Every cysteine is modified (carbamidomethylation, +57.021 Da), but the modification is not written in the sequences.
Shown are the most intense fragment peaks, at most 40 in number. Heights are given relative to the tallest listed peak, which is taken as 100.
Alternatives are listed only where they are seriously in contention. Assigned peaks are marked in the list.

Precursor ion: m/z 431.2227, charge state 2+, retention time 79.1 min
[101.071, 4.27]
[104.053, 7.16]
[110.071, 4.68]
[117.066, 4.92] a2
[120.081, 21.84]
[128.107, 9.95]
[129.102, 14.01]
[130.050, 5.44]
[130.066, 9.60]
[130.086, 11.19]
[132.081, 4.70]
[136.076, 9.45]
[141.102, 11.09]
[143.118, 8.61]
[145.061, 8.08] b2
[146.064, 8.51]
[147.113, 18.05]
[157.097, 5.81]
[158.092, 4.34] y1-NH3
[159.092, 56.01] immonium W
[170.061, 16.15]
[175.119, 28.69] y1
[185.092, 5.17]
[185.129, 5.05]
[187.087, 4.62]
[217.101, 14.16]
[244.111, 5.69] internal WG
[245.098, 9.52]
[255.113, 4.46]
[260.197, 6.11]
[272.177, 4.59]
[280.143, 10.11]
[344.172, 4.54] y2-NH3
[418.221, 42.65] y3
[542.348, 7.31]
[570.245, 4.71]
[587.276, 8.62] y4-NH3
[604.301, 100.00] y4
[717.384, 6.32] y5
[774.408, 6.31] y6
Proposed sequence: SGIWGWR, 0.98
Modifications: none
Monoisotopic mass: 860.4293 Da
Error: +1.8 ppm
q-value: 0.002
Protein match: Ankyrin repeat domain-containing protein (A0A8R2LXB9)
Organism: Bombyx mori
Observed mass: 860.431 Da

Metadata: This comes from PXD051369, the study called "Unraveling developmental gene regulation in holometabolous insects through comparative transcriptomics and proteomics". Sample from Bombyx mori. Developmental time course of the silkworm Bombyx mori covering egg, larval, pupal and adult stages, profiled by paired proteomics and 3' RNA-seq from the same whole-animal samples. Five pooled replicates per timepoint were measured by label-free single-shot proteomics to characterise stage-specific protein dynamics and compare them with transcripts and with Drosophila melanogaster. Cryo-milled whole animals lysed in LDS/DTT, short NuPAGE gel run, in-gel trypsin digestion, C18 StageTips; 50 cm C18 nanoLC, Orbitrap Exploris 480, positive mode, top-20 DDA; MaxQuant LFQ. Digestion: trypsin. The spectra come from Orbitrap Exploris 480, and fragmentation was by HCD.